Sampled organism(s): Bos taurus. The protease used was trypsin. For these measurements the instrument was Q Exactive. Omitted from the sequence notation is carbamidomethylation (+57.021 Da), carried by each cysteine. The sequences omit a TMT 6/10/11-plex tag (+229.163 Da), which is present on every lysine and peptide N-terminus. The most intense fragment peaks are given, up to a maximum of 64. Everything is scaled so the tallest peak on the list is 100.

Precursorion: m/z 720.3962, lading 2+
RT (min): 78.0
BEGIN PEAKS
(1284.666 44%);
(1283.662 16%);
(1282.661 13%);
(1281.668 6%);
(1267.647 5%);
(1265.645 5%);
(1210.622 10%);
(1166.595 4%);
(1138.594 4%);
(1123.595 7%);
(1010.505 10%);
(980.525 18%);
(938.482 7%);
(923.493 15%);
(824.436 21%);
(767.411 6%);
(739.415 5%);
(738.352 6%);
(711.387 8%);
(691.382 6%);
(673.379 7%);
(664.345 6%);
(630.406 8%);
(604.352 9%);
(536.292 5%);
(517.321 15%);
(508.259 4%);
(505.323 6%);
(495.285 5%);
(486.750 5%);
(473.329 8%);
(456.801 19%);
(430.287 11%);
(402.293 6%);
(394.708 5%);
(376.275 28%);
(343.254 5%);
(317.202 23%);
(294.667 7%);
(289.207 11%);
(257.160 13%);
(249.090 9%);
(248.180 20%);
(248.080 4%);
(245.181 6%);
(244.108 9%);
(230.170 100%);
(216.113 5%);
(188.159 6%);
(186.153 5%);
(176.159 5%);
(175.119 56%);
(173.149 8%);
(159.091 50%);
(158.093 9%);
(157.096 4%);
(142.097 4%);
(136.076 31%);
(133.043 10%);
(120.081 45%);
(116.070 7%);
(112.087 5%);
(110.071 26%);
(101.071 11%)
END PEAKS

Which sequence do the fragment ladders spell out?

The precursor sits at m/z 720.3962 with charge 2+, so the neutral mass is 1438.778 Da.

The y ladder begins at 19.018 (water plus a proton) and is read from the C-terminus:
y1 175.119: +156.101 = R
y 673.379: +498.260 = residues left unassigned
y 1010.505: +337.126 = residues left unassigned
y 1123.595: +113.090 = L/I
Remaining mass between the last y ion and MH+: 316.19 = S with the terminal +229.16

b ladder from the N-terminus, baseline proton = 1.007:
b1 317.202: +316.195 = S with the terminal +229.16
b2 430.287: +113.085 = L/I
b3 517.321: +87.034 = S
b4 604.352: +87.031 = S
b5 767.411: +163.059 = Y
b6 824.436: +57.025 = G
b7 923.493: +99.057 = V
b8 980.525: +57.032 = G
b9 1166.595: +186.070 = W
Whole peptide (MH+, less water) minus the last b ion: 255.18 = a gap (could be R + V, in either order)

Across the two ladders, b 1166.595 to the complement of y 175.119: 99.08 = V

Assigned peptide SLSSYGVGWVR, theoretical mass 1438.777 Da. Telling L from I takes more than these masses.

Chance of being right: 99%
Assignments:
175.119 y1
673.379 y6
1010.505 y9
1123.595 y10
317.202 b1
430.287 b2
517.321 b3
604.352 b4
767.411 b5
824.436 b6
923.493 b7
980.525 b8
1166.595 b9
158.093 y1-17
257.160 y2-17
289.207 a1
402.293 a2
739.415 a5
711.387 parent-18^2
112.087 imm R-17
136.076 imm Y
159.091 imm W
230.170 intact tag